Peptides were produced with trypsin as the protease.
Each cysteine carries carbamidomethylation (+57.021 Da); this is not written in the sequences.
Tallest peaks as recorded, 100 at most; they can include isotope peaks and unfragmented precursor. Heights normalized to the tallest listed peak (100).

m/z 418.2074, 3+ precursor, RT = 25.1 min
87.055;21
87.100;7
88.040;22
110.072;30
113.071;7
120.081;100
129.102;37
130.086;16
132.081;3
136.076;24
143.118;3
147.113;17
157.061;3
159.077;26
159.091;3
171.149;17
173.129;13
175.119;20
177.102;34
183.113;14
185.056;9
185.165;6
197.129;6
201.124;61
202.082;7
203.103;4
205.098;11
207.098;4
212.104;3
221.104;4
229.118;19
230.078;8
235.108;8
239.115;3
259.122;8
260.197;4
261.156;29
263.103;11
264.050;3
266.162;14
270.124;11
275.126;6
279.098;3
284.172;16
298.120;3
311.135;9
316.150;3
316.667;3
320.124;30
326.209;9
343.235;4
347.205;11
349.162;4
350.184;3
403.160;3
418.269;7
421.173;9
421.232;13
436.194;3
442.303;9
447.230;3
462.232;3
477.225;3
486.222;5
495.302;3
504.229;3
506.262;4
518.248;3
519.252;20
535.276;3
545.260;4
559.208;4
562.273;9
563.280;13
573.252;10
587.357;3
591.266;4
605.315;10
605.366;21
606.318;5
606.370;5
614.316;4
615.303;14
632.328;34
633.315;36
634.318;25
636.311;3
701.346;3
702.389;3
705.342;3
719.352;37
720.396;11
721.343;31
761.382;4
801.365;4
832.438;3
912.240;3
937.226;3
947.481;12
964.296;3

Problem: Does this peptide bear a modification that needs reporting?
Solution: Negative.

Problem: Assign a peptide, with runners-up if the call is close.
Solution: TGFDISPNHHK
Estimated probability: 99%

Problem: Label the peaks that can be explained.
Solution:
87.055	imm(N)
88.040	imm(D)
110.072	imm(H)
120.081	imm(F)
129.102	y1-H2O
130.086	y1-NH3
147.113	y1
159.077	b2
266.162	y2-H2O
284.172	y2
316.150	internal DIS
316.667	y5++
320.124	internal GFD
349.162	internal PNH
403.160	b4-H2O
421.173	b4
421.232	y3
436.194	internal SPNH
486.222	internal PNHH
518.248	y4-NH3
535.276	y4
615.303	y5-NH3
632.328	y5
701.346	y6-H2O
719.352	y6
832.438	y7
947.481	y8